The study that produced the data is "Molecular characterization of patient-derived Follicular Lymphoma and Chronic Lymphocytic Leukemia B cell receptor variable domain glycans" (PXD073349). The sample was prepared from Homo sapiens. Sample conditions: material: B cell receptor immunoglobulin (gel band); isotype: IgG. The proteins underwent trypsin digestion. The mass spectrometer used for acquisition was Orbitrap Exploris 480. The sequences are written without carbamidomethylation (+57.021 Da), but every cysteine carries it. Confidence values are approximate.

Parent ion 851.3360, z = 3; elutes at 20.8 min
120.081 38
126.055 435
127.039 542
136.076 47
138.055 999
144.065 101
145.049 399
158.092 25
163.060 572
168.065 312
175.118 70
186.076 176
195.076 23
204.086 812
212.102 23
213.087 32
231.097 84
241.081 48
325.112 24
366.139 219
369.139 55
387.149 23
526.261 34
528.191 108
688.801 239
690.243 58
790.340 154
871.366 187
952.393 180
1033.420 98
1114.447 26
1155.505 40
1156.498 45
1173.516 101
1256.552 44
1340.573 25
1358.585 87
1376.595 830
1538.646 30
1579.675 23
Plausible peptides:
1. EEQFN[+1378.4757]STYR - 90%
PTMs: an N-glycan of composition HexNAc2Hex6 on N5 | Molecular formula: C102H158N16O59 | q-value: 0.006 | Protein match: Immunoglobulin heavy constant gamma 4 (IGHG4, P01861) | Position in protein: 173-181 | Species: Homo sapiens | Order not fixed by the main ion series: E1-Q3, F4-N5, S6-Y8
Fragment matches: 120.08 (imm F) | 136.08 (imm Y) | 138.06 (ox HexNAc fragment) | 144.07 (ox HexNAc fragment) | 158.09 (y1-17) | 168.07 (ox HexNAc-2H2O) | 175.12 (y1) | 186.08 (ox HexNAc-H2O) | 204.09 (ox HexNAc) | 231.10 (a2) | 241.08 (b2-18) | 366.14 (ox HexHexNAc) | 369.14 (b3-18) | 387.15 (b3) | 526.26 (y4) | 528.19 (ox Hex2HexNAc) | 688.80 (Y1(2+)) | 790.34 (Y2(2+)) | 871.37 (Y3(2+)) | 952.39 (Y4(2+)) | 1033.42 (Y5(2+)) | 1173.52 (Y0) | 1376.60 (Y1) | 1579.68 (Y2)